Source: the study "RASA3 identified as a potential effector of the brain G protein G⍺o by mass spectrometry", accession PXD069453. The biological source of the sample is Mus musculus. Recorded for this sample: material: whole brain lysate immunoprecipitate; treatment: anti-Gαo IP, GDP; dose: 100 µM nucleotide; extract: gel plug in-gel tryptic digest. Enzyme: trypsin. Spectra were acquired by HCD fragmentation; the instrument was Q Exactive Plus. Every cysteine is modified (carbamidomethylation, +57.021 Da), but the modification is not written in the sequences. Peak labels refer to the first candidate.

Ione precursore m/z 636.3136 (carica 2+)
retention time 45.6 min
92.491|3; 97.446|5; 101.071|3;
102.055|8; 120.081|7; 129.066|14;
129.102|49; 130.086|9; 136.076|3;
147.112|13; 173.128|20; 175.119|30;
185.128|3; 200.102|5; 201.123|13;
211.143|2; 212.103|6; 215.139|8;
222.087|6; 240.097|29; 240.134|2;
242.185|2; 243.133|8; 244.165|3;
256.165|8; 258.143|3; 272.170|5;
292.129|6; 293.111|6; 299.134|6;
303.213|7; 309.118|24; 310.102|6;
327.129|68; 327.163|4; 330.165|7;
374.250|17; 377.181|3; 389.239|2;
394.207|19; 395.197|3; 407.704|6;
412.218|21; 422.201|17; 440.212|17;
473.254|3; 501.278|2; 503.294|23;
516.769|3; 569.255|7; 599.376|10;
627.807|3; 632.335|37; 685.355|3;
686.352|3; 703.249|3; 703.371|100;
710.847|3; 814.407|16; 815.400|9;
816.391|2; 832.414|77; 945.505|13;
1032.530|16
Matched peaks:
101.071	Q immonium
102.055	E immonium
173.128	internal SL-CO
175.119	y1
201.123	internal SL
212.103	a2
215.139	internal LE-CO
222.087	b2-H2O
240.097	b2
243.133	internal LE
299.134	a3
303.213	y2
309.118	b3-H2O
310.102	b3-NH3
327.129	b3
330.165	internal SLE
374.250	y3
407.704	y7-H2O++
412.218	a4
422.201	b4-H2O
440.212	b4
473.254	y8++
503.294	y4
516.769	y9++
569.255	b5
627.807	precursor-NH3++
632.335	y5
685.355	y6-H2O
686.352	y6-NH3
703.371	y6
814.407	y7-H2O
832.414	y7
945.505	y8
1032.530	y9
Likeliest peptide: (pyro)-QQSLEAEEAKR
Confidence: 99%
Chemical formula: C52H86N16O21 | Theoretical neutral mass: 1270.6153 Da | Mass error: -2.1 ppm | Intensity explained: 75% | Bond coverage: 9 of 10 | Protein match: Drebrin (Dbn1, Q9QXS6) | Neutral mass: 1270.613 Da